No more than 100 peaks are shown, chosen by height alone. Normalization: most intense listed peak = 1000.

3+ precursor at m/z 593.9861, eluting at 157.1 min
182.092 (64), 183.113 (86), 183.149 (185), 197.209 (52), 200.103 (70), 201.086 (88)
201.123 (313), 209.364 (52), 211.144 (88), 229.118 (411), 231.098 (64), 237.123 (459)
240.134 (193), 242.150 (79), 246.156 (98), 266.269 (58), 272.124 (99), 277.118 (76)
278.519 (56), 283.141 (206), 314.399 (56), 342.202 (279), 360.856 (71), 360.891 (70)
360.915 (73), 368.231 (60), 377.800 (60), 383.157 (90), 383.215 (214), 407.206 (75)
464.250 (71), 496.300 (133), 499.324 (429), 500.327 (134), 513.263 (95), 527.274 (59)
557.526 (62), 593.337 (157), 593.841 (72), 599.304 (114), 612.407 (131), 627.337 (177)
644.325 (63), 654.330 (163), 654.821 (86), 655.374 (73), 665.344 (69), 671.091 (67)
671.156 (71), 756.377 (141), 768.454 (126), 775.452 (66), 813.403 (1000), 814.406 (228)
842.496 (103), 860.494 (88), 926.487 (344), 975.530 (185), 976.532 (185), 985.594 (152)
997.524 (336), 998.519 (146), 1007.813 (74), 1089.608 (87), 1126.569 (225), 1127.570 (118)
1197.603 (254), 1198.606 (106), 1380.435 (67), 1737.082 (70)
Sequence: IDLLQAEAIGEMIHAR
How sure: secure, 99%
Modified residues: none
Monoisotopic mass: 1778.9349 Da
Error: +0.9 ppm
Bond coverage: 12 of 15
Annotated peaks: {"246.156": "y2", "383.215": "y3", "496.300": "y4", "627.337": "y5", "756.377": "y6", "813.403": "y7", "407.206": "y7²⁺", "926.487": "y8", "997.524": "y9", "1126.569": "y10", "1197.603": "y11", "599.304": "y11²⁺", "229.118": "b2", "342.202": "b3", "654.330": "y12-H2O²⁺", "654.821": "y12-NH3²⁺", "201.123": "a2", "200.103": "internal QA", "201.086": "internal AE", "242.150": "internal LQ", "272.124": "internal AEA", "814.406": "y7 13C", "1127.570": "y10 13C", "1198.606": "y11 13C"}

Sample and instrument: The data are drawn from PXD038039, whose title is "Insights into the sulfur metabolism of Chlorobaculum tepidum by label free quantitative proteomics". Sampled organism(s): Chlorobaculum tepidum TLS. Conditions of this sample: material: whole cell lysate; time: 40 hours post incubation. The protease here was trypsin. The spectra were recorded with HCD fragmentation.